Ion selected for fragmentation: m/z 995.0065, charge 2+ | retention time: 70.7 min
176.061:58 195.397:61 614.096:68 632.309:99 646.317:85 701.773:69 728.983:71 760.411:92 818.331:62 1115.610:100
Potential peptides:
1) DFQQQQVLELKPMEQK, probability 60%
Interpreted peaks: y5 632.309, y6 +K 760.411, y9 +LEL 1115.610

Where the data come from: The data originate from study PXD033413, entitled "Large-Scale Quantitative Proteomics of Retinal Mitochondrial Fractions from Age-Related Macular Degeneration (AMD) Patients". The sample originates from Homo sapiens. Sample conditions: material: retinal pigment epithelium, organelle-enriched fraction; clinical group: early AMD (Minnesota Grading System stage 2). Proteolysis: trypsin. Which instrument? Orbitrap Fusion Lumos.